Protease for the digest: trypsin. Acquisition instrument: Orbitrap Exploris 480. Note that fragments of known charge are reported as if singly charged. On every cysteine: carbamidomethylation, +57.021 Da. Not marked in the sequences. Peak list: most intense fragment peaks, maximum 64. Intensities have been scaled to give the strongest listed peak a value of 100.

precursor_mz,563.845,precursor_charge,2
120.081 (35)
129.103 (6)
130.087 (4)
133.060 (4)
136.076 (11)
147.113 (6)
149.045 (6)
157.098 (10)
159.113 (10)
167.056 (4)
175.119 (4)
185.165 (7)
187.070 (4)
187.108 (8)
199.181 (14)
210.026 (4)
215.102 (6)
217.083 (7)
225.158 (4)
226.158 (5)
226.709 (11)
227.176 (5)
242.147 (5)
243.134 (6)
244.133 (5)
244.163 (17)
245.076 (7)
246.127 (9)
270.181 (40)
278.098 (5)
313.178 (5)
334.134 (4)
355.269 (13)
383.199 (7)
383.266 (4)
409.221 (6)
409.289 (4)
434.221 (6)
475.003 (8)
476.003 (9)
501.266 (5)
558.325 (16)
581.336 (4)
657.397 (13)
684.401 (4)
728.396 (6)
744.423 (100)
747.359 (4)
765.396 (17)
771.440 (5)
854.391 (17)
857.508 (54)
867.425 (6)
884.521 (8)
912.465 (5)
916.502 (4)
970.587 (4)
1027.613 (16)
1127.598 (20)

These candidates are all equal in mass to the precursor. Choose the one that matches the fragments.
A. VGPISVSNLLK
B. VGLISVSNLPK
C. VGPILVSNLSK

VGLISVSNLPK (B). The b and y ions that match come to 4 for A, 11 for B and 4 for C.

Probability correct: 99%
Assignments:
y7 744.423
y8 857.508
b3 270.181
y2 244.163
y5 558.325
y10 1027.613
internal LI-CO 199.181
y6 657.397
a4 355.269
b2 157.098
internal SV-CO 159.113
internal SV 187.108
y1 147.113
a2 129.103
internal LI 227.176
b4 383.266
y1-NH3 130.087
y9 970.587